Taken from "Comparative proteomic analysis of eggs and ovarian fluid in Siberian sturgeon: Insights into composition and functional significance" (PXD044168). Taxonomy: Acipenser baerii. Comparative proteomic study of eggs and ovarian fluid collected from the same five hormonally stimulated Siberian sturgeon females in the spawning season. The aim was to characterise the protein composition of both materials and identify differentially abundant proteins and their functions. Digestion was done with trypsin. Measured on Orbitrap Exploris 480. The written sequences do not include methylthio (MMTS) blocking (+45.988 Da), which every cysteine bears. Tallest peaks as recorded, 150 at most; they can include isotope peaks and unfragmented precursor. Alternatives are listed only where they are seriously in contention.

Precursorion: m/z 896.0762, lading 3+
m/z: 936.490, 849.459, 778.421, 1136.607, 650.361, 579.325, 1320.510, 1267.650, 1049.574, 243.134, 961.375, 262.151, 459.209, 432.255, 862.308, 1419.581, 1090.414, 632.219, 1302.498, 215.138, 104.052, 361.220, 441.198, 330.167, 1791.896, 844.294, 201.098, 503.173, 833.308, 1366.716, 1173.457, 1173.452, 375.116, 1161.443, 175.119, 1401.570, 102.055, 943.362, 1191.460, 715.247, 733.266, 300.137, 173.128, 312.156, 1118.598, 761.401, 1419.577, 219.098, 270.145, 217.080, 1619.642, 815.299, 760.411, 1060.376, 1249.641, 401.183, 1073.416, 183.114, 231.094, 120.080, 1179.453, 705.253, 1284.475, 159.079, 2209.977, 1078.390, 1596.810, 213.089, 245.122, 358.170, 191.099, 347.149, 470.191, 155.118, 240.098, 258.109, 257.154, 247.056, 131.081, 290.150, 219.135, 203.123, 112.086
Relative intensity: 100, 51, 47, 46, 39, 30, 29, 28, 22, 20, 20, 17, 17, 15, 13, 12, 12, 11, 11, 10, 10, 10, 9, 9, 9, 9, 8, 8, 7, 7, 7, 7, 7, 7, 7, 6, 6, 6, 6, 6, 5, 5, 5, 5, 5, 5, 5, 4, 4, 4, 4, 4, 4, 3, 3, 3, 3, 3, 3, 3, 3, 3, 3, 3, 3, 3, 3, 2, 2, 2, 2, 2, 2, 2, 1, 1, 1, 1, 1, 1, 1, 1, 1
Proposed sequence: IESEPCQQETEVMSLSAQAFAVSR 0.99
Mods: only the fixed ones; Precursor error: -0.6 ppm; Intensity explained: 83%; Backbone bonds with an ion: 20 of 23; Source protein: Vitellogenin (EOD39_13742, A0A662YPA3); Protein positions: 833-856; Measured neutral mass: 2685.207 Da
Annotated peaks: y1 at 175.119 | y2 at 262.151 | y3 at 361.220 | y4 at 432.255 | y5 at 579.325 | y6 at 650.361 | y7 at 778.421 | y8 at 849.459 | y9 at 936.490 | y10 at 1049.574 | y11 at 1136.607 | y12 at 1267.650 | y13 at 1366.716 | y15 at 1596.810 | b2 at 243.134 | b3 at 330.167 | b4 at 459.209 | b6 at 705.253 | b8 at 961.375 | b9 at 1090.414 | b10 at 1191.460 | b11 at 1320.510 | b12 at 1419.577 | y2-NH3 at 245.122 | y7-H2O at 760.411 | y7-NH3 at 761.401 | y11-H2O at 1118.598 | y12-H2O at 1249.641 | b3-H2O at 312.156 | b4-H2O at 441.198 | b7-H2O at 815.299 | b8-H2O at 943.362 | b10-H2O at 1173.457 | b11-H2O at 1302.498 | b12-H2O at 1401.570 | b14-H2O at 1619.642 | a2 at 215.138 | internal-ES at 217.080 | internal-QE-H2O at 240.098 | internal-PC at 247.056 | internal-QE at 258.109 | internal-AFA at 290.150 | internal-SAQA at 358.170 | internal-PCQ at 375.116 | internal-PCQQ at 503.173 | internal-PCQQE at 632.219 | internal-PCQQET at 733.266 | imm(E) at 102.055 | imm(M) at 104.052 | imm(R-NH3) at 112.086 | imm(F) at 120.080